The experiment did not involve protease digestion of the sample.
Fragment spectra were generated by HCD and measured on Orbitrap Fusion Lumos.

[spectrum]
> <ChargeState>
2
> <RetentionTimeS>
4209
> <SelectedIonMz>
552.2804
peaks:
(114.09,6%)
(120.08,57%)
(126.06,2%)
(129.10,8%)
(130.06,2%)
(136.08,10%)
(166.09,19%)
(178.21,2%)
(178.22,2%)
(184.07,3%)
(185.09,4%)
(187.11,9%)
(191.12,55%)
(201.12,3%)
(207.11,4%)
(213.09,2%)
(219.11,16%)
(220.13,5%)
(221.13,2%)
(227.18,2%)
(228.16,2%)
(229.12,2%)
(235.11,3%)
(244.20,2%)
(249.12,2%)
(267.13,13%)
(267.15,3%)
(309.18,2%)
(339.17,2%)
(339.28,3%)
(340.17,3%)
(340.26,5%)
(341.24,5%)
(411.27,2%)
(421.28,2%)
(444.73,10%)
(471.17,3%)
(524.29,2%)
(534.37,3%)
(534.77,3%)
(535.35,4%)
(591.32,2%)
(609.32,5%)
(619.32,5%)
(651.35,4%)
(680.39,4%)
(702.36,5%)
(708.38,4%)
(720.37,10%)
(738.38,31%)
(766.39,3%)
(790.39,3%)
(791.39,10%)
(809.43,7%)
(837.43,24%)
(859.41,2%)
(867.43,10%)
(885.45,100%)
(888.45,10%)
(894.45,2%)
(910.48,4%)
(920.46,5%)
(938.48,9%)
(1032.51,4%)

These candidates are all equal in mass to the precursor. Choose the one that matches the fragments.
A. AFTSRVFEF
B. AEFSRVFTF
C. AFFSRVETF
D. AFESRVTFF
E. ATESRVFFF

(C)
How many b and y ions match? 6 for A, 5 for B, 11 for C, 6 for D and 4 for E.

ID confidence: 99%
Labelled peaks: 166.09 y1+, 267.13 y2+, 651.35 y5+, 738.38 y6+, 885.45 y7+, 1032.51 y8+, 219.11 b2+, 609.32 b5+, 708.38 b6+, 837.43 b7+, 938.48 b8+, 249.12 y2-H2O+, 720.37 y6-H2O+, 867.43 y7-H2O+, 920.46 b8-H2O+, 191.12 a2+, 680.39 a6+, 809.43 a7+, 910.48 a8+, 201.12 internal VE-CO, 207.11 internal FS-CO, 229.12 internal VE, 235.11 internal FS, 120.08 imm F